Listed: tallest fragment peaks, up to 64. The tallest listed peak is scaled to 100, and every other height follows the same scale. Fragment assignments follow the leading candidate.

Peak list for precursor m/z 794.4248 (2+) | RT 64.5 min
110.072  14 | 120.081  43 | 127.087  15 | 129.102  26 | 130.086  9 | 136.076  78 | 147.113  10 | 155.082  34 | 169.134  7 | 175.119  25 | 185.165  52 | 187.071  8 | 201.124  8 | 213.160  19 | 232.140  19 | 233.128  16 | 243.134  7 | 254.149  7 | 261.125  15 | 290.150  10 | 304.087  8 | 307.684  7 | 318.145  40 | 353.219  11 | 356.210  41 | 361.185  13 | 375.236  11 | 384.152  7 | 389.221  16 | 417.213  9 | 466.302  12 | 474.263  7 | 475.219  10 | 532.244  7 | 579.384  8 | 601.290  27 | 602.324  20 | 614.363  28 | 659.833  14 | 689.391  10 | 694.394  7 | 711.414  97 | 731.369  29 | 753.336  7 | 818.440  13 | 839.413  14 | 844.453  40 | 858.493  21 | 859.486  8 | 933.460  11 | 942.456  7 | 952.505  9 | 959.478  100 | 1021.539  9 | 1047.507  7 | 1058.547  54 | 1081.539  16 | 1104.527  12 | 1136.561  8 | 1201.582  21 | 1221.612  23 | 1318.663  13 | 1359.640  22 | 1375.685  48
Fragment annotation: 175.119 [y1], 232.140 [y2], 361.185 [y3], 474.263 [y4], 602.324 [y5], 731.369 [y6], 844.453 [y7], 959.478 [y8], 1058.547 [y9], 1221.612 [y10], 1318.663 [y11], 659.833 [y11++], 1375.685 [y12], 213.160 [b2], 942.456 [y8-NH3], 185.165 [a2], 127.087 [int(GP-CO)], 155.082 [int(GP)], 187.071 [int(EG)], 233.128 [int(PY-CO)], 243.134 [int(IE)], 261.125 [int(PY)], 318.145 [int(GPY)], 417.213 [int(GPYV)], 475.219 [int(PYVD)], 136.076 [immonium Y]
Proposed sequence: VIGPYVDIEQLEGR (high, 99%)
Mods: none | Chemical formula: C71H114N18O23 | Calculated monoisotopic mass: 1586.8304 Da | Precursor error: +2.9 ppm | Backbone bonds with an ion: 12 of 13 | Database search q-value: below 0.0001 | Measured neutral mass: 1586.835 Da | Residues whose order the peaks leave open: V1-I2

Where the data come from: Sample from Maribacter sp. MAR_2009_72. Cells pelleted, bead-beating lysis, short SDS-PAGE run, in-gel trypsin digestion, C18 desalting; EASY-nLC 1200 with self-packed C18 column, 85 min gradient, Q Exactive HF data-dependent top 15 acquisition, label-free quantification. Sample conditions: strain: MAR_2009_72 (DSM 29384); material: cells; medium: HaHa_100V with 0.3 g/L casamino acids; treatment: galactose; dose: 2 g/L; time: harvest at OD600 0.25. Protein digestion was performed with trypsin. Which instrument and fragmentation? Q Exactive HF and HCD.